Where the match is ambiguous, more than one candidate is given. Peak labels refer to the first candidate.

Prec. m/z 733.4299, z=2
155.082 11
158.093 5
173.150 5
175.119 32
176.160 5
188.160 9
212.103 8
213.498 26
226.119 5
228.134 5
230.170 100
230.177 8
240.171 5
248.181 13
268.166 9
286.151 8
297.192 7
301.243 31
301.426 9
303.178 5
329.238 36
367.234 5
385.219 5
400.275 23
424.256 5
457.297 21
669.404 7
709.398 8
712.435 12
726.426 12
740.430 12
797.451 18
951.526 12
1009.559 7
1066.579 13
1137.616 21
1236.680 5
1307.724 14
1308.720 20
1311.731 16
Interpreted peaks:
| m/z | ion |
|---|---|
| 175.119 | y1+ |
| 303.178 | y2+ |
| 669.404 | y6+ |
| 726.426 | y7+ |
| 1009.559 | y9+ |
| 1066.579 | y10+ |
| 1137.616 | y11+ |
| 329.238 | b1+ |
| 400.275 | b2+ |
| 457.297 | b3+ |
| 740.430 | b5+ |
| 797.451 | b6+ |
| 951.526 | b8+ |
| 158.093 | y1-NH3+ |
| 286.151 | y2-NH3+ |
| 385.219 | y3-NH3+ |
| 709.398 | y7-NH3+ |
| 301.243 | a1+ |
| 712.435 | a5+ |
| 155.082 | int GP |
| 212.103 | int GPG |
| 226.119 | int AGP |
| 228.134 | int VQ |
| 268.166 | int PGL |
| 367.234 | int PGLV |
| 230.170 | whole tag |
Peptide call: [+229.1629]-VAGPWGPGLVQR 99%
Modified residues: a TMT 6/10/11-plex tag on the N-terminus; Elemental formula: C65[13C]4H109N18[15N]O16; Precursor mass error: +3.3 ppm; Intensity explained: 75%; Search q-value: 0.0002; Protein: (Lyso)-N-acylphosphatidylethanolamine lipase (Abhd4, Q8VD66); Residues: 209-220; Taxon: Mus musculus; Observed mass: 1464.845 Da; Residues the ladder does not order: P4-W5, P7-G8, L9-V10

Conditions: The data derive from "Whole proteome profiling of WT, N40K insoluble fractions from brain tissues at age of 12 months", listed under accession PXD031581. The specimen is from Mus musculus. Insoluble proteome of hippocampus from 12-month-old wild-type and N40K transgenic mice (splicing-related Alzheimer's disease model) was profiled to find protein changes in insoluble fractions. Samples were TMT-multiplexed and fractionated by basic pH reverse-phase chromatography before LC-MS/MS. Sample conditions: run type: fraction series; material: hippocampus; time: 12 months of age; extract: RIPA-insoluble fraction (8 M urea, 2% SDS); tmt mix: wild type and N40K transgenic; fraction: 25. Proteolysis: trypsin. Note that the data were acquired on Q Exactive HF with HCD fragmentation.